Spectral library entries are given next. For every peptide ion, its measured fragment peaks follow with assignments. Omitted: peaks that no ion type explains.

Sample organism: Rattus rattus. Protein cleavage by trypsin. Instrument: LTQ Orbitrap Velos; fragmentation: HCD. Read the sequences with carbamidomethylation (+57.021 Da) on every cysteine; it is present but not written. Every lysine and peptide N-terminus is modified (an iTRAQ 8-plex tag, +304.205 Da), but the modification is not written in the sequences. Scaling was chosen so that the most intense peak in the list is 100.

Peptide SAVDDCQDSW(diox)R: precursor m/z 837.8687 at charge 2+
112.0872 16 imm. R-17
133.0431 16 imm. C(cam)
158.0924 37 y1-17
175.1190 85 y1
305.2102 8 cleaved tag
330.1272 8 int(VDD)
364.2464 7 a1
376.1616 79 y2-17
391.0926 9 int(DDC)
392.2411 39 b1
393.1900 8 y2
404.1228 17 int(DCQ)
435.2852 11 a2
445.2809 10 b2-18
463.1995 7 y3-17
463.2813 24 b2
480.2202 100 y3
562.3453 10 b3
578.2214 10 y4-17
595.2499 9 y4
677.3792 10 b4
723.3126 5 y5
792.4125 9 b5
866.3096 5 y6-17
883.3347 42 y6
998.3630 17 y7
Reliability: probable